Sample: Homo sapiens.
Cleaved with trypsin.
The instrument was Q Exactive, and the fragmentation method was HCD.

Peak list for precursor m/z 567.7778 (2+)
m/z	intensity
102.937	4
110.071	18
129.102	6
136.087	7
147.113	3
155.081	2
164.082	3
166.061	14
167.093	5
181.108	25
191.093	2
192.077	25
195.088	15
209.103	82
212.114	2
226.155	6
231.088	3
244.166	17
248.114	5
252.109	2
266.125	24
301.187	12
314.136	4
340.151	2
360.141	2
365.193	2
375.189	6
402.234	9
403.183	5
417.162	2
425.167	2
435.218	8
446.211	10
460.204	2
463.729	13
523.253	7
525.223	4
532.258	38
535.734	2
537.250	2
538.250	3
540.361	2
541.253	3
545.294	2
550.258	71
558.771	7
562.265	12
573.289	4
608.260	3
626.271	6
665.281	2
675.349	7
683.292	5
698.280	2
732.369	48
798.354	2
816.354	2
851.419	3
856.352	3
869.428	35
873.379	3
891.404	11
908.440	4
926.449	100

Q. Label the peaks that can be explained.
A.
imm(H): 110.071
y1-18: 129.102
y1: 147.113
int GP: 155.081
int HG-28: 167.093
a2: 181.108
b2-18: 191.093
int HG: 195.088
b2: 209.103
y2-18: 226.155
y2: 244.166
b3-18: 248.114
int GHG: 252.109
b3: 266.125
y3: 301.187
int GHGL: 365.193
a4: 375.189
y4: 402.234
b4: 403.183
y8^2: 435.218
b5: 460.204
y9^2: 463.729
y10-18^2: 523.253
y10^2: 532.258
a6: 545.294
prec-18^2: 558.771
y5: 562.265
b6: 573.289
y6: 675.349
y7: 732.369
b8-18: 816.354
y8-18: 851.419
y8: 869.428
b9-18: 873.379
y9-18: 908.440
y9: 926.449

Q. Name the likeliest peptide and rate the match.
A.
1. AHGHGLC(cam)TGPK, high, 95%

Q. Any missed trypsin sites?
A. It has none.

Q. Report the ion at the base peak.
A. m/z 926.449 is due to y9, that is, the last 9 residues (GHGLCTGPK), charge 1+.

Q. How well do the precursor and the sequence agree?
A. The deviation from the calculated m/z of 567.7773 is +0.9 ppm.